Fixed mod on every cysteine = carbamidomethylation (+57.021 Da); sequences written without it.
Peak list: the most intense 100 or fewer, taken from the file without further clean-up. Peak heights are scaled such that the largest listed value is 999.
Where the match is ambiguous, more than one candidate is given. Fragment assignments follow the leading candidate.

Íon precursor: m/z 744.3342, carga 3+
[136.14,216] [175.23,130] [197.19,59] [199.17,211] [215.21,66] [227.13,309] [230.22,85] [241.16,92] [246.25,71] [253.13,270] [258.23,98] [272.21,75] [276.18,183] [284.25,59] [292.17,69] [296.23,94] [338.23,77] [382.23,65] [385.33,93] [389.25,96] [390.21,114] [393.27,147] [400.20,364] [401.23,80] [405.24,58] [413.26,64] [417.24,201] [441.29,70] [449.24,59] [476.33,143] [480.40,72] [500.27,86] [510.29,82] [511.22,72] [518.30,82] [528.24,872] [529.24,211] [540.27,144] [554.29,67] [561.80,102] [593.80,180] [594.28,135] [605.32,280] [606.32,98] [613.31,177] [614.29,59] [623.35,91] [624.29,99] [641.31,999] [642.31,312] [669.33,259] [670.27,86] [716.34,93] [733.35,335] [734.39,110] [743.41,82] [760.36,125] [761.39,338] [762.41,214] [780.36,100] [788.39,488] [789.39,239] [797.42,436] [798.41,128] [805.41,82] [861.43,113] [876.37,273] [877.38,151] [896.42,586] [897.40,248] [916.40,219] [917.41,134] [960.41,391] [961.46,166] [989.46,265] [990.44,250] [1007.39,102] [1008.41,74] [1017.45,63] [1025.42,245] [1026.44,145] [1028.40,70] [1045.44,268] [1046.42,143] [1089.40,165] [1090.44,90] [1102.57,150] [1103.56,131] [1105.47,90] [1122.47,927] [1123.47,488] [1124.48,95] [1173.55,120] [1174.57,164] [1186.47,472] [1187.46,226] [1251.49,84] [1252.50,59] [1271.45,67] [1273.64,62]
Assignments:
641.31,b(5)
528.24,b(4)
788.39,b(6)
1186.47,y(9)
797.42,y(6)
960.41,y(7)
400.20,b(3)
642.31,b(5) 13C
253.13,b(2)
1045.44,b(8)
669.33,y(5)
789.39,b(6) 13C
1187.46,y(9) 13C
916.40,b(7) or y(14) 2+
136.14,immonium Y
529.24,b(4) 13C
593.80,y(9) 2+
613.31,a(5)
961.46,y(7) 13C
1089.40,y(8)
393.27,y(3)
540.27,y(4)
1046.42,b(8) 13C
175.23,y(1)
798.41,y(6) 13C
760.36,a(6)
780.36,y(6)-NH3
624.29,b(5)-NH3
623.35,b(5)-H2O
1090.44,y(8) 13C
500.27,a(4)
670.27,y(5) 13C
401.23,b(3) 13C
246.25,y(2)
1271.45,b(10)
382.23,b(3)-H2O
197.19,y(3) 2+
First choice: DHFQLFQEPEYQEM[Oxidation]FAR [0.99]
Bonds covered: 14 of 16
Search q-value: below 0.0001
Protein's organism: Trichodesmium erythraeum

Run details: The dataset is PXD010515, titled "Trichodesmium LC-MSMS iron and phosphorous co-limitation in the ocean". The biological source of the sample is Trichodesmium erythraeum IMS101. Proteins extracted, embedded in polyacrylamide tube gel, reduced, alkylated, trypsin digested, peptides extracted; label-free LC-MS/MS on Orbitrap Fusion. Conditions of this sample: strain: IMS101. Digestion protease: trypsin. Source instrument: Orbitrap Fusion. Low-resolution MS/MS; allow 0.5 m/z on fragment masses.